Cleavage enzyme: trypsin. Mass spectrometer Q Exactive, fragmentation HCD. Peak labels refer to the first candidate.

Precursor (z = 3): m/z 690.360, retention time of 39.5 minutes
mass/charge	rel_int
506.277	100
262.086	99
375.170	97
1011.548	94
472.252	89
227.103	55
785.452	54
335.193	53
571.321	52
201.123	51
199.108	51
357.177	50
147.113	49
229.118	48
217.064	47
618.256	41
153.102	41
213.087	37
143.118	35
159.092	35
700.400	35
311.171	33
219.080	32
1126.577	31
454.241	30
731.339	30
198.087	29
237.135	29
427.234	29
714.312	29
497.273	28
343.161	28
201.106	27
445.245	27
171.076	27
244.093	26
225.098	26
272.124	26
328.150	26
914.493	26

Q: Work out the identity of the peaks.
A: {"y9^2": 506.277, "b2": 262.086, "b3": 375.170, "y9": 1011.548, "y4": 472.252, "PE internal": 227.103, "y7": 785.452, "y3": 335.193, "y5": 571.321, "DL-CO internal": 201.123, "PE-CO internal": 199.108, "LQD internal": 357.177, "y1": 147.113, "DL internal": 229.118, "b5": 618.256, "DP internal": 213.087, "b3-CH4SO": 311.171, "y10": 1126.577, "y4-H2O": 454.241, "b6": 731.339, "b2-CH4SO": 198.087, "VH internal": 237.135, "b6-NH3": 714.312, "y9-H2O^2": 497.273, "QD internal": 244.093, "HS internal": 225.098, "PET internal": 328.150, "y8": 914.493}

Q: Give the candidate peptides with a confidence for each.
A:
1. M[Oxidation]NLQDLLVDPETIVHSTK, high

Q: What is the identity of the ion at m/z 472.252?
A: What appears at m/z 472.252 is y4, namely the last 4 residues (HSTK), charge 1+.

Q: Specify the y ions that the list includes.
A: y1, y3, y4, y5, y7, y8, y9 and y10.

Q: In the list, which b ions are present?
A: b2, b3, b5 and b6.

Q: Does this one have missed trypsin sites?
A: No site was missed.